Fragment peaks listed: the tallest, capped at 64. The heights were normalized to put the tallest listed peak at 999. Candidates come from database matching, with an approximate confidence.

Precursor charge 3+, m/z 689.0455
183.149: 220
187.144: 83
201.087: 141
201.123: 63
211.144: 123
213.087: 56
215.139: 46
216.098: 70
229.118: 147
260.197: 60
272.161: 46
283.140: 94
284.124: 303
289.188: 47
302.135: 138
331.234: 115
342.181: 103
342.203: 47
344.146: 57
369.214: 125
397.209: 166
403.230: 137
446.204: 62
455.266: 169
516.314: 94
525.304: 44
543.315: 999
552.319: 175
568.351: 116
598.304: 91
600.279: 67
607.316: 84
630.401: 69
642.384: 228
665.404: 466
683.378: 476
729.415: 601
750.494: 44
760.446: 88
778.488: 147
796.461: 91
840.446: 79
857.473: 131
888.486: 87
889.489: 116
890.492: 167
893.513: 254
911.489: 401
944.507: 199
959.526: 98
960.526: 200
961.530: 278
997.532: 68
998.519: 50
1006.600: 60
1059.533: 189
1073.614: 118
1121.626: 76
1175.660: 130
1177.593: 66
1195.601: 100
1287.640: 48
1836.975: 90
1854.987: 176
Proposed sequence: PIPPFLLDLDSQSVPDALK
Conf.: 99%
Not ruled out: none
Modified residues: none | Chemical formula: C96H153N21O29 | Calculated mass: 2064.1143 Da | Mass error: +0.2 ppm | Explained intensity: 66% | Bonds covered: 13 of 18 | Precursor neutral mass: 2064.115 Da
Peak assignments:
183.149: 220 a2
187.144: 83 ?
201.087: 141 ?
201.123: 63 int(LD-CO)
211.144: 123 b2
213.087: 56 int(PD)
215.139: 46 ?
216.098: 70 int(SQ)
229.118: 147 int(LD)
260.197: 60 y2
272.161: 46 y5++
283.140: 94 ?
284.124: 303 int(PDA)
289.188: 47 ?
302.135: 138 ?
331.234: 115 y3
342.181: 103 int(PPF)
342.203: 47 int(LLD)
344.146: 57 int(DLD)
369.214: 125 ?
397.209: 166 int(PDAL)
403.230: 137 ?
446.204: 62 ?
455.266: 169 int(IPPF)
516.314: 94 ?
525.304: 44 y5-H2O
543.315: 999 y5
552.319: 175 b5
568.351: 116 int(PPFLL)
598.304: 91 ?
600.279: 67 ?
607.316: 84 ?
630.401: 69 ?
642.384: 228 y6
665.404: 466 b6
683.378: 476 parent-NH3+++
729.415: 601 y7
750.494: 44 a7
760.446: 88 ?
778.488: 147 b7
796.461: 91 ?
840.446: 79 y8-NH3
857.473: 131 y8
888.486: 87 ?
889.489: 116 ?
890.492: 167 ?
893.513: 254 b8
911.489: 401 ?
944.507: 199 y9
959.526: 98 ?
960.526: 200 ?
961.530: 278 ?
997.532: 68 ?
998.519: 50 ?
1006.600: 60 b9
1059.533: 189 y10
1073.614: 118 ?
1121.626: 76 b10
1175.660: 130 ?
1177.593: 66 ?
1195.601: 100 ?
1287.640: 48 y12
1836.975: 90 y17-H2O
1854.987: 176 y17

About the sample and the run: The sample analysed here came from Saccharomyces cerevisiae. Protease for the digest: trypsin. Instrument for these spectra: Orbitrap Fusion Lumos. Fragments with a clear isotope pattern were recalculated as singly charged ions.